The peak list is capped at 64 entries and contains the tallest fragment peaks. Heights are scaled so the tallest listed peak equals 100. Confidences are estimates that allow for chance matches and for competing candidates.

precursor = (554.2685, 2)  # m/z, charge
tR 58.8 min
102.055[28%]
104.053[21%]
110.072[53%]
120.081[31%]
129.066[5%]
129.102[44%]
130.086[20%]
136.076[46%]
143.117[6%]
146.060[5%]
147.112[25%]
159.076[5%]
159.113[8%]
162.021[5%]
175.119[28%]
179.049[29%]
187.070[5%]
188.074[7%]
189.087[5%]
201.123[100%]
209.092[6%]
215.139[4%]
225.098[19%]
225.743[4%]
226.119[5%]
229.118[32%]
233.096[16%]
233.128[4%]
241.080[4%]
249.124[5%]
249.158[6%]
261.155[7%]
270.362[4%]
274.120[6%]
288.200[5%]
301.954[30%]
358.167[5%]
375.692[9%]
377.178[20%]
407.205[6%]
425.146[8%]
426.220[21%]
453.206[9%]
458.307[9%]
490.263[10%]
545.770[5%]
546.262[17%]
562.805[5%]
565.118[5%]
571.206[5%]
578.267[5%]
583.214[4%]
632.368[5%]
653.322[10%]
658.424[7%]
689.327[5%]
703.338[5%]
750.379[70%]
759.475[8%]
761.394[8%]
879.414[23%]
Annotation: 102.055 (Imm-E), 136.076 (Imm-Y), 175.119 (y1), 201.123 (a2), 229.118 (b2), 375.692 (y6++), 377.178 (y3), 490.263 (y4), 653.322 (y5), 750.379 (y6), 879.414 (y7)
Ranking:
1. DIEPYISDR: 0.99
Mods: none
Theoretical neutral mass: 1106.5244 Da
Error: -1.8 ppm
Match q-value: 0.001
Residues whose order the peaks leave open: D1-I2, S7-D8

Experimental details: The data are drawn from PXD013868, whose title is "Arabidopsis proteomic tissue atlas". Organism: Arabidopsis thaliana. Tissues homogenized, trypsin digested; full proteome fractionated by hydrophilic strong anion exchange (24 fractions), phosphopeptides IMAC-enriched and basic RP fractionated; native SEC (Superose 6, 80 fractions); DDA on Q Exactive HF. Sample details: strain: Columbia-0; genotype: wild type. Digestion was done with trypsin. Instrument: Q Exactive HF (fragmentation by HCD).